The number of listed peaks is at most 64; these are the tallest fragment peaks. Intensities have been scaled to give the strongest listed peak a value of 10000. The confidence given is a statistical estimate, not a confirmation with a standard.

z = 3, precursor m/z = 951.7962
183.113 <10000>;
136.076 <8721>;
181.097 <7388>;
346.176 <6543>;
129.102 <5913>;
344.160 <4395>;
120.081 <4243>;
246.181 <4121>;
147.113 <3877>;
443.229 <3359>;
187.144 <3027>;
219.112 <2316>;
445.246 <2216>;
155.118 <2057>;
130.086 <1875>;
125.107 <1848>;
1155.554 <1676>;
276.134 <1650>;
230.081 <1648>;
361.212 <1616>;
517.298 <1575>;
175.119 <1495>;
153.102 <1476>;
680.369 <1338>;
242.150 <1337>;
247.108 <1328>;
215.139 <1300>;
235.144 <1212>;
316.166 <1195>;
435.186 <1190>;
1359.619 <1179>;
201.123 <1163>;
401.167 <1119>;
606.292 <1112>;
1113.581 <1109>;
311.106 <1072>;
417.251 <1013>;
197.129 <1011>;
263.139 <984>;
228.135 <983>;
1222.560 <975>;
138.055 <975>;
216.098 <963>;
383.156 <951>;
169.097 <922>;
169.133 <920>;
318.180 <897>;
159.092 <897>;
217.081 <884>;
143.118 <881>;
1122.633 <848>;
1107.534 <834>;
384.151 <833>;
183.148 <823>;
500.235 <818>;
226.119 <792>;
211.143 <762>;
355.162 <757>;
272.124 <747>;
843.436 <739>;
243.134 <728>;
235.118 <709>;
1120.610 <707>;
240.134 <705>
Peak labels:
129.102	y1-H2O
130.086	y1-NH3
136.076	Imm-Y
147.113	y1
155.118	a2
183.113	b2
246.181	y2
272.124	int. GVD
318.180	a3
346.176	b3
361.212	y3
417.251	a4
435.186	int. YGVD
445.246	b4
517.298	y5
680.369	y6
1107.534	y9
1222.560	y10
1359.619	y11
Peptide: [+26.0157]-VGYVYM[+15.9949]LQSQGLLHDTYYYGVDVK [fairly confident]
Modifications: an acetaldehyde adduct on the N-terminus and oxidation on M6 | Calculated mass: 2852.3731 Da | Precursor error: -2.2 ppm | Bond coverage: 11 of 23 | Taxon: Treponema denticola | Observed mass: 2852.367 Da | Stretches of unproven order: V1-G2, Y5-L13, T16-Y18, G20-V21

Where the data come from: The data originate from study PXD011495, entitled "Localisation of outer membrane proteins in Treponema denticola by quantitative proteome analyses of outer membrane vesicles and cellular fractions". Sample source (organism): Treponema denticola ATCC 35405. Sample conditions: strain: ATCC 35405. The enzyme used for digestion was trypsin. Mass spectrometer used: Q Exactive.